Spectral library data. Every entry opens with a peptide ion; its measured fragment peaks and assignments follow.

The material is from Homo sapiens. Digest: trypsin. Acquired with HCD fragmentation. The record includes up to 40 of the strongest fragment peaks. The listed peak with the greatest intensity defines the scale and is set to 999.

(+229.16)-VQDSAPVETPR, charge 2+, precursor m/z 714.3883
112.0869 82 imm(R-NH3)
140.0814 65
158.0922 75 y1-NH3
169.1333 112 internal PV-CO
175.1190 221 y1
188.1597 95
197.1281 85 internal PV
230.1701 999 tag ion
255.1452 377 y2-NH3
272.1716 225 y2
301.2437 312 a1
326.1712 130 internal PVE
329.1937 138
329.2383 292 b1
373.2191 254 y3
376.2758 66
457.2971 138 b2
476.3483 66
572.3241 441 b3
601.3066 73
659.3560 262 b4
692.3752 251
698.3829 151 y6
702.3979 135 a5
705.3838 101 precursor-H2O^2+
730.3929 701 b5
769.4212 93 y7
812.4297 74
827.4434 63 b6
856.4518 620 y8
926.5136 184 b7
971.4778 120 y9
1055.5560 254 b8
1082.5099 62 y10-NH3
1099.5385 257 y10
1198.6056 130
1226.6166 89
1252.6210 101
1269.6433 148
1270.6432 656
Conf.: 99%

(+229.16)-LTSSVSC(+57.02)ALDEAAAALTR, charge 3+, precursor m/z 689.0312
120.0809 148
133.0432 391 imm(C(cam))
175.1191 367 y1
185.1288 89 internal AL
214.1187 111 internal AAA
230.1706 212 tag ion
245.0771 183 internal DE
259.1404 177 y2-NH3
276.1676 131 y2
291.6771 102
343.2543 130 b1
350.2153 181
359.2210 123
389.2510 121 y3
393.7312 101
428.2418 203
444.3013 112 b2
460.2888 297 y4
472.7671 112
515.3187 149
531.3281 527
590.3696 102 a4
600.3560 566 b4-H2O
602.3629 576 y6
618.3668 999 b4
673.4001 540 y7
699.4250 136 b5-H2O
717.4350 621 b5
784.4293 112 y8-H2O
786.4565 316 b6-H2O
802.4431 510 y8
804.4685 418 b6
873.4905 328
917.4691 855 y9
936.5020 174 a7
946.4863 102 b7-H2O
964.4977 322 b7
1030.5531 312 y10
1035.5374 375 b8
1101.5947 118 y11
Conf.: 99%

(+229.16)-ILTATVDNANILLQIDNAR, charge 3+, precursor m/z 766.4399
100.3437 220
101.0716 254 imm(Q)
106.1219 383
112.0874 215 imm(R-NH3)
120.0807 201
120.7442 283
138.6059 219
138.6109 238
147.1130 249
158.0924 280 y1-NH3
160.7517 228
166.9335 207
175.1193 480 y1
186.0872 291 internal NA
188.6628 270
197.7755 228
200.1391 231
224.5271 225
230.0772 581 internal DN
230.1705 452 tag ion
284.7388 196
301.1133 196 internal DNA
343.2545 671 b1
358.6014 248
360.1988 760 y3
456.3375 469 b2
557.3873 649 b3
627.3670 253
628.4240 302 b4
685.4514 284
711.4598 262 b5-H2O
729.4688 999 b5
773.4233 297
829.4472 374 y7
860.4625 270
892.7594 241
943.5577 409 b7
1145.8933 229
1695.2582 236
1913.3883 237
Conf.: 99%

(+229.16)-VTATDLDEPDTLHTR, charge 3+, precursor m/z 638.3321
110.0714 139 imm(H)
175.1191 166 y1
185.0923 43 internal PD-CO
201.1234 84 internal DL-CO
213.0872 89 internal PD
217.0820 72 internal TD
229.1185 79 internal DL
230.1703 191 tag ion
245.0771 57 internal DE
262.1512 61
276.1667 100 y2
292.6841 64
301.2440 78 a1
314.1343 55 internal PDT
329.2388 164 b1
376.2764 48
396.1992 66 y3-NH3
413.2261 162 y3
420.2225 90 y7^2+
430.2867 174 b2
473.3297 42 a3
501.3239 211 b3
523.3453 40
526.3102 86 y4
584.3616 77 b4-H2O
602.3727 129 b4
627.3577 367 y5
699.3868 50 b5-H2O
717.3985 999 b5
724.3710 60 y6-H2O
724.8716 61
742.3851 218 y6
822.4117 51 y7-NH3
830.4833 68 b6
839.4375 551 y7
945.5096 332 b7
950.4700 71 y8-H2O
968.4795 69 y8
1074.5516 62 b8
1083.5056 95 y9
Conf.: 99%

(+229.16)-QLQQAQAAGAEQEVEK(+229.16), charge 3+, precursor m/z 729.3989
101.0714 608 imm(Q)
102.0555 135 imm(E)
106.1099 177
133.3639 103
138.5927 178
155.0813 252
160.7313 115
170.9650 119
200.1028 465 internal QA
201.0879 129 internal AE
212.1032 184
212.8789 483
230.1704 999 tag ion
233.7170 106
240.0977 428 internal EQ-H2O
241.0818 147
256.5378 110
258.1082 242 internal EQ
271.1401 166 internal AQA
271.6462 139
330.2349 122 a1
358.2289 851 b1
376.2759 694 y1
399.7381 137
471.3130 989 b2
488.3417 243
505.3177 633 y2
571.3765 125 a3
599.3720 902 b3
604.3859 417 y3
616.4008 120
699.4325 182 a4
727.4276 619 b4
769.4605 118
798.4669 306 b5
840.3313 111
926.5256 282 b6
997.5641 126 b7
1270.6277 114
1270.8004 112
Conf.: 99%